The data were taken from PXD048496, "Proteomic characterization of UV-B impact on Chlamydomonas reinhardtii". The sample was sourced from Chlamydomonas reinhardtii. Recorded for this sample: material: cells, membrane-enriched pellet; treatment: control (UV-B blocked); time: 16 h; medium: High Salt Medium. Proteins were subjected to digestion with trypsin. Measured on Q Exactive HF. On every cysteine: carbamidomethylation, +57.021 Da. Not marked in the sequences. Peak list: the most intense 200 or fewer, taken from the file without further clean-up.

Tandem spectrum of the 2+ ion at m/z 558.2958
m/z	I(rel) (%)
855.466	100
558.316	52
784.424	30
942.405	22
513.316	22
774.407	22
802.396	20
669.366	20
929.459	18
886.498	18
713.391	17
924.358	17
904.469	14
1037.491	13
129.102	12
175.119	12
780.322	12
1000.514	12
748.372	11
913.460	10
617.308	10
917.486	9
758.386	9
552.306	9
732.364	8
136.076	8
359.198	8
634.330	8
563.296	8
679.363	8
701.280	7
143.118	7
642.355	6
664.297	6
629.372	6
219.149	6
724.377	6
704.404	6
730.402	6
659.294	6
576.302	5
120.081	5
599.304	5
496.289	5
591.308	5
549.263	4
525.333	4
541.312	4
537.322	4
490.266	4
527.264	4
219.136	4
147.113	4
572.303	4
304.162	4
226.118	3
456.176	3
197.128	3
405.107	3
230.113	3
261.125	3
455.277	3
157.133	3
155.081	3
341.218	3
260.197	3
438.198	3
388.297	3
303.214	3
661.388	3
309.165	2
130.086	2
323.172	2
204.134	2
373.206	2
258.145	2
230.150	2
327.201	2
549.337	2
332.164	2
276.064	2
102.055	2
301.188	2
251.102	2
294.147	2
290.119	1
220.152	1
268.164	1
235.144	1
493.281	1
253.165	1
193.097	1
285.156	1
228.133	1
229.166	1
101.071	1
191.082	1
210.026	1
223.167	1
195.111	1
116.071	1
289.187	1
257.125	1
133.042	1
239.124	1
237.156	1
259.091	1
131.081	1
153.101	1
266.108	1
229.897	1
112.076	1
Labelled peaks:
175.12	y1 +R
513.32	y4 +PQL
642.36	y5 +E
713.39	y6 +A
784.42	y7 +A
855.47	y8 +A
261.13	b2 +LM[Oxidation]
332.16	b3 +A
496.29	y4-17
197.13	b2-64
268.16	b3-64
101.07	imm. Q
102.06	imm. E
Shortlist: {"LM[Oxidation]AAAEPQLR": "99%"}
PTMs: oxidation on M2; Formula: C47H82N14O15S; Calculated mass: 1114.5805 Da; Mass error: -3.1 ppm; Protein: Uncharacterized protein (CHLRE_09g403145v5, A0A2K3DF73); Residues: 267-276; Organism: Chlamydomonas reinhardtii